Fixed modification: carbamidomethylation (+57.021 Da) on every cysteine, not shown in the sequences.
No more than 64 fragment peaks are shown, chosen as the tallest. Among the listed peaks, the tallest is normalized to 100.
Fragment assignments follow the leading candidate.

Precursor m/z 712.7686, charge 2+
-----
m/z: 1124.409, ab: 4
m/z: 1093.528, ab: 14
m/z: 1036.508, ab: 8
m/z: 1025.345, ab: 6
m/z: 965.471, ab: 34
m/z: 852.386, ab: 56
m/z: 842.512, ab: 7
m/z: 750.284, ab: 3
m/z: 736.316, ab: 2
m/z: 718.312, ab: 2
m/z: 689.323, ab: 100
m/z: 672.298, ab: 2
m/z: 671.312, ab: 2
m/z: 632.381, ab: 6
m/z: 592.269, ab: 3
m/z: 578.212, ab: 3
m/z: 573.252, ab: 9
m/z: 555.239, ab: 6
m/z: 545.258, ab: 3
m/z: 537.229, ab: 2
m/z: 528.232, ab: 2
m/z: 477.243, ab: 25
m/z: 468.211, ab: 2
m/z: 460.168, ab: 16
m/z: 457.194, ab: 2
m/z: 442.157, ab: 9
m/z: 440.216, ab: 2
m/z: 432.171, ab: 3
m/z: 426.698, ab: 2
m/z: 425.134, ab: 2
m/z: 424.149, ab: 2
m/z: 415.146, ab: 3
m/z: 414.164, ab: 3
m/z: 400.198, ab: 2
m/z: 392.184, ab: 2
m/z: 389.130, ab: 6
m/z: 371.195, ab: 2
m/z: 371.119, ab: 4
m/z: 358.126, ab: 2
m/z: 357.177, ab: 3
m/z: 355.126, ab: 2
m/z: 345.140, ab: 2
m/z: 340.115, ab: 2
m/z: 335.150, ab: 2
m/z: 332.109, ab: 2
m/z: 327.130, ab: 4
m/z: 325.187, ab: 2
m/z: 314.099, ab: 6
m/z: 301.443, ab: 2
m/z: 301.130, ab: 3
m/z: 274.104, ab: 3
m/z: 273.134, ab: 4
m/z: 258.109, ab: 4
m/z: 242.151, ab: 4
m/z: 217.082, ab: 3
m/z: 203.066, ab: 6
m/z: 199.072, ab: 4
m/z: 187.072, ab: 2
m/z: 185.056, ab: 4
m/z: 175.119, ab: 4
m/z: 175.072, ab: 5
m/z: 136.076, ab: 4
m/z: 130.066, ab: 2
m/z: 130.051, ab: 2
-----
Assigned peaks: 175.119 is y1; 273.134 is a2; 301.130 is b2; 335.150 is y2; 400.198 is b3; 432.171 is y3-H2O; 750.284 is y6; 1025.345 is y8; 1124.409 is y9
Plausible peptides:
  NWVCDGENDCR (0.90)
Modifications: only the fixed ones
Chemical formula: C55H81N19O22S2
Precursor mass error: -1.3 ppm
Explained intensity: 7%
Bond coverage: 5 of 10
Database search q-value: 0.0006
Protein: Low-density lipoprotein receptor-related protein 2 (lrp2b, A0A8M9Q8X3)
Protein positions: 1282-1292
Residues whose order the peaks leave open: N1-W2, C4-D5, G6-D9

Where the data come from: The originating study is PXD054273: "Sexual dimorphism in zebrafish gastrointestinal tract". In terms of species, the sample is from Danio rerio. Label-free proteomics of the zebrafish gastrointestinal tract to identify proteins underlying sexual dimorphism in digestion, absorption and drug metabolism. Experimental condition: material: gastrointestinal tract. The protease used was trypsin. The mass spectrometer used was Q Exactive HF, with HCD as the fragmentation method.